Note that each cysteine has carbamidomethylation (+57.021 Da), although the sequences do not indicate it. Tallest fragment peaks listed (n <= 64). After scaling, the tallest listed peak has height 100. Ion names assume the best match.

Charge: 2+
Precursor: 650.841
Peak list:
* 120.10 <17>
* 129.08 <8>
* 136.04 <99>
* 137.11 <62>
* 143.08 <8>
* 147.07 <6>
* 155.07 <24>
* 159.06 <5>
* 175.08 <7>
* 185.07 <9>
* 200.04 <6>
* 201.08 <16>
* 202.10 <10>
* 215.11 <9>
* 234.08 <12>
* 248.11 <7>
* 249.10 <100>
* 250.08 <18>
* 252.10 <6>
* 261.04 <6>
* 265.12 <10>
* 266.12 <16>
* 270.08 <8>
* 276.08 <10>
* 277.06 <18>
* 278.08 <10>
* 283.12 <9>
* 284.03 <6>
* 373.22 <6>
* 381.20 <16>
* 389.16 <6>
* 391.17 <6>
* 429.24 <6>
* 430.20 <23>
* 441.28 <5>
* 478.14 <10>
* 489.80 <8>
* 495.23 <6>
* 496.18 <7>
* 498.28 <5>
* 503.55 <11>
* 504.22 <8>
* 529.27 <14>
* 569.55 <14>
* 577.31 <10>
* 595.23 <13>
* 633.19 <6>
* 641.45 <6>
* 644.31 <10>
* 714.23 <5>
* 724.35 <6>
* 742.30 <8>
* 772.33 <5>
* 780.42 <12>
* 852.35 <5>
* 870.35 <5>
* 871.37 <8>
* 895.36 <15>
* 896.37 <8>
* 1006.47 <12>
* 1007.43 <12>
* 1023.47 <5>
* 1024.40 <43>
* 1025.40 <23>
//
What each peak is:
155.07 y1+
283.12 y2+
430.20 y3+
529.27 y4+
644.31 y5+
780.42 y6+
895.36 y7+
1024.40 y8+
569.55 y9++
277.06 b2+
772.33 b6+
871.37 b7+
265.12 y2-H2O+
266.12 y2-NH3+
1006.47 y8-H2O+
1007.43 y8-NH3+
389.16 b3-NH3+
249.10 a2+
120.10 imm(F)
896.37 y7+ M+1
1025.40 y8+ M+1
Sequence: YIEDK[Label:13C(6)15N(2)]DVFQK[Label:13C(6)15N(2)] 0.99
Mods: a heavy SILAC label on K5 and a heavy SILAC label on K10
Share of listed intensity explained: 45%
Backbone bonds with an ion: 9 of 9
From protein: Cullin-1 (CUL1, Q13616)
Species: Homo sapiens
Precursor neutral mass: 1299.667 Da
Order taken from the database: none

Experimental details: The sample comes from Homo sapiens. Data acquired on Orbitrap Fusion. Fragments were measured at unit resolution, so match them within 0.5 m/z.